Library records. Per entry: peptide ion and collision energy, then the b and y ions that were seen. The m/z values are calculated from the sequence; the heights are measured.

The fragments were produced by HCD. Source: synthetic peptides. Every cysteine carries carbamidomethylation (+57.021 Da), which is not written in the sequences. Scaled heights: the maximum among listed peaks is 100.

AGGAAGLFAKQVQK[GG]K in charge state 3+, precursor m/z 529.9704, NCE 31
129.07 (34) <b2>
147.11 (8) <y1>
186.09 (44) <b3>
257.12 (26) <b4>
328.16 (6) <b5>
385.18 (1) <b6>
389.25 (13) <y2>
436.77 (3) <y6++>
472.29 (9) <y7++>
517.31 (14) <y3>
545.82 (34) <y8++>
602.36 (18) <y9++>
616.38 (12) <y4>
630.87 (91) <y10++>
666.39 (100) <y11++>
701.91 (29) <y12++>
730.42 (73) <y13++>
744.44 (16) <y5>
758.93 (96) <y14++>
844.47 (2) <b10>
872.53 (14) <y6>
943.57 (15) <y7>
1071.59 (2) <b12>
1090.64 (12) <y8>
1203.72 (1) <y9>
1260.74 (2) <y10>

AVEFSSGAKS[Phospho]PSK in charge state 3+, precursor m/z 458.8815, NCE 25
147.11 (8) <y1>
171.11 (35) <b2>
300.16 (3) <b3>
331.20 (13) <y3>
377.68 (2) <y7++>
421.19 (8) <y8++>
464.71 (19) <y9++>
498.20 (4) <y4>
538.24 (36) <y10++>
602.77 (100) <y11++>
626.29 (3) <y5>
652.30 (13) <y12++>
697.33 (2) <y6>
754.35 (8) <y7>
841.38 (9) <y8>
928.41 (14) <y9>

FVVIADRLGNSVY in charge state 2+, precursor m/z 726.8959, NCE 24
182.08 (19) <y1>
247.14 (100) <b2>
281.15 (17) <y2>
346.21 (68) <b3>
368.18 (5) <y3>
459.30 (18) <b4>
482.22 (1) <y4>
539.25 (4) <y5>
543.31 (13) <b10++>
554.29 (2) <y10++>
586.82 (53) <b11++>
603.83 (8) <y11++>
636.36 (7) <b12++>
645.36 (2) <b6>
652.33 (5) <y6>
801.46 (12) <b7>
808.43 (6) <y7>
914.55 (18) <b8>
923.46 (26) <y8>
971.57 (10) <b9>
994.50 (58) <y9>
1085.61 (13) <b10>
1107.58 (53) <y10>
1172.64 (28) <b11>
1206.65 (46) <y11>
1271.71 (9) <b12>
1305.72 (1) <y12>

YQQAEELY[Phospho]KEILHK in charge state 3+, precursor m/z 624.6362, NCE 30
147.11 (44) <y1>
284.17 (38) <y2>
292.13 (100) <b2>
397.26 (19) <y3>
420.19 (10) <b3>
510.34 (12) <y4>
562.30 (13) <y8++>
626.82 (15) <y9++>
691.34 (29) <y10++>
726.86 (100) <y11++>
790.89 (73) <y12++>
854.92 (12) <y13++>
1010.51 (40) <y7>
1123.59 (15) <y8>